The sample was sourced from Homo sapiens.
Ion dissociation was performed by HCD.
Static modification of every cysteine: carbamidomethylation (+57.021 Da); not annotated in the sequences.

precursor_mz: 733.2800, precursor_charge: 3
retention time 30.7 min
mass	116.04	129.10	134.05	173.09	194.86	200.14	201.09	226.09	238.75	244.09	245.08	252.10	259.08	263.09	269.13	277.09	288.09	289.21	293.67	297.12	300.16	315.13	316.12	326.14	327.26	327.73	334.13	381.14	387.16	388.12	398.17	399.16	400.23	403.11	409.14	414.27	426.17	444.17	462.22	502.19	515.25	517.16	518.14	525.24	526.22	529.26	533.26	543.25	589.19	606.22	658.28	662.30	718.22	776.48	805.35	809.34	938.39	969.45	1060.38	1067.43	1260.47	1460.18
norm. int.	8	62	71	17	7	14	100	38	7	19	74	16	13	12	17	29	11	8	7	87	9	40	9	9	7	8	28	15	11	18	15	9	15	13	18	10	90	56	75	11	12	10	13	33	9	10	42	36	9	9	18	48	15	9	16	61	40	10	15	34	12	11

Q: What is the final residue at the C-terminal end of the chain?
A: The residue is aspartate (D).

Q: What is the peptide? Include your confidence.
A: ENAEVDGDDDAEEM[+15.9949]EAKAED
Estimated confidence: 99%

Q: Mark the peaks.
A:
116.04,y1-H2O+
134.05,y1+
173.09,int AE-CO
200.14,int AK
201.09,int AE
226.09,b2-H2O+
244.09,b2+
245.08,y2-H2O+
259.08,int EM[+15.9949]-H2O
263.09,y2+
277.09,int EM[+15.9949]
288.09,int DGD
297.12,b3-H2O+
315.13,b3+
316.12,y3-H2O+
334.13,y3+
387.16,int VDGD
400.23,int EAKA
403.11,int DGDD
426.17,b4-H2O+
444.17,b4+
462.22,y4+
515.25,y5-H2O+
525.24,b5-H2O+
526.22,b5-NH3+
533.26,y5+
543.25,b5+
658.28,b6+
662.30,y6+
809.34,y7+
938.39,y8+
1060.38,b10+
1067.43,y9+
1260.47,b12+